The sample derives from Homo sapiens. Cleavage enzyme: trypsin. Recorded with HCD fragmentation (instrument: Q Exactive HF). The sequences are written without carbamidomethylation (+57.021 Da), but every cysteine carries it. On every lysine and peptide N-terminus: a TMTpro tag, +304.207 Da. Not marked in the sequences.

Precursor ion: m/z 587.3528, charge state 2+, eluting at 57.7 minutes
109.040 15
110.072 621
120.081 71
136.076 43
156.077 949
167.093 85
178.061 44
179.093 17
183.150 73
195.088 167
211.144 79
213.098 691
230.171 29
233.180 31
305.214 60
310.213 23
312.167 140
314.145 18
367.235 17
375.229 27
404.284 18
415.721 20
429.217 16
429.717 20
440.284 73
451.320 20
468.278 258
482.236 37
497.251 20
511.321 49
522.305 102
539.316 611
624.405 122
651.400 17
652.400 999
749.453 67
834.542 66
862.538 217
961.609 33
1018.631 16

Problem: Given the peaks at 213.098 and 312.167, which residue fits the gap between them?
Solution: Measured gap 99.069 versus residue mass 99.068: a match to valine (V).

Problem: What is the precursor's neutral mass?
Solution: The calculation (m/z − 1.00728) × 2 returns 1172.691 Da.

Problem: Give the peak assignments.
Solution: y1 +H 156.077, y2 +G 213.098, y3 +V 312.167, y5 +PL 522.305, b1 +Y 468.278, b2 +A 539.316, b3 +L 652.400, b4 +P 749.453, b5 +L 862.538, b6 +V 961.609, b7 +G 1018.631, y2-H2O 195.088, a1 440.284, a2 511.321, a3 624.405, a5 834.542, int LP-CO 183.150, int LP 211.144, int PLV 310.213, int PLVG 367.235, imm H 110.072, imm Y 136.076, tag ion 305.214

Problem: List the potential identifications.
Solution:
- YALPLVGH (99%)

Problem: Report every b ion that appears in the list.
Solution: b1, b2, b3, b4, b5, b6 and b7.

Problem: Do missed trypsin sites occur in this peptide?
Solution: There are none.